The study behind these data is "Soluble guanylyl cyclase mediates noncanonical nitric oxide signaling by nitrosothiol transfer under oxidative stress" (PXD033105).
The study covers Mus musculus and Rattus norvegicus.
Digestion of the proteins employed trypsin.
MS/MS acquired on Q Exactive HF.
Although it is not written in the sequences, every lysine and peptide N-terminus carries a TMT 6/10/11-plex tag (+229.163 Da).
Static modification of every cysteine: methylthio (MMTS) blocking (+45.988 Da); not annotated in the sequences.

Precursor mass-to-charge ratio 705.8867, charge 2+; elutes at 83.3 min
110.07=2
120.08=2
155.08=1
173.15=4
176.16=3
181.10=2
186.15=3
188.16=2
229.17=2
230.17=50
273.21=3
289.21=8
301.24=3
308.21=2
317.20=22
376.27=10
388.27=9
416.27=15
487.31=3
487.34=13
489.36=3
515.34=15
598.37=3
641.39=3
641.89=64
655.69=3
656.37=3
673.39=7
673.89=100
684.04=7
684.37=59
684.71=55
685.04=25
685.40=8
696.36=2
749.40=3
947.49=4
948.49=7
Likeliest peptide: SVVM[Oxidation]PM[Oxidation]EK
How sure: 0.99
Close rivals: nothing close
Modified residues: oxidation on M4 and oxidation on M6
Calculated monoisotopic mass: 1409.7664 Da
Precursor error: -5.4 ppm
Intensity explained: 49%
Bond coverage: 5 of 7
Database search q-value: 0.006
Order taken from the database: P5-E7
Peak assignments: 673.89 (parent-CH4SO^2), 230.17 (whole tag), 317.20 (b1), 515.34 (b3), 416.27 (b2), 487.34 (a3), 376.27 (y1), 388.27 (a2), 685.40 (y4-CH4SO), 289.21 (a1), 749.40 (y4), 598.37 (b4-CH4SO), 487.31 (y2-H2O)